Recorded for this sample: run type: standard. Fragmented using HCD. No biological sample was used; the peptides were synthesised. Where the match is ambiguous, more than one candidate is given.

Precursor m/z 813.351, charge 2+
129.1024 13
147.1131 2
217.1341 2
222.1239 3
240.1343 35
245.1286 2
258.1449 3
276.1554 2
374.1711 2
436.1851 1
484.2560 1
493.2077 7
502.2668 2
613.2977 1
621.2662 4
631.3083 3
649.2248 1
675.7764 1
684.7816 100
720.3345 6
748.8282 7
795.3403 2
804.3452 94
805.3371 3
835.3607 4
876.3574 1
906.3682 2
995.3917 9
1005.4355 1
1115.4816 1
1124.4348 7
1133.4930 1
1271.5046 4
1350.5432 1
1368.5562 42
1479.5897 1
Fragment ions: y1 147.1131 | y2 276.1554 | y3 436.1851 | y4 493.2077 | y5 621.2662 | y6 720.3345 | y7 835.3607 | y8 995.3917 | y9 1124.4348 | y10 1271.5046 | y11 1368.5562 | y11^2+ 684.7816 | y12^2+ 748.8282 | b2 258.1449 | b4 502.2668 | b5 631.3083 | b7 906.3682 | b8 1005.4355 | b9 1133.4930 | b11 1350.5432 | b11^2+ 675.7764 | b12 1479.5897 | y1-H2O 129.1024 | b2-H2O 240.1343 | b4-H2O 484.2560 | b5-H2O 613.2977 | b9-H2O 1115.4816 | p-H2O^2+ 804.3452 | internal PF-CO 217.1341 | internal PF 245.1286 | internal PFE 374.1711 | internal PFEC(+57.02)D 649.2248
Putative peptide: EKPFEC(+57.02)DVQGC(+57.02)EK - 99%
Modified residues: carbamidomethylation on C6 and carbamidomethylation on C11; Formula: C67H104N18O25S2; Theoretical neutral mass: 1624.6861 Da; Intensity explained: 98%; Measured neutral mass: 1624.687 Da; Order not fixed by the main ion series: none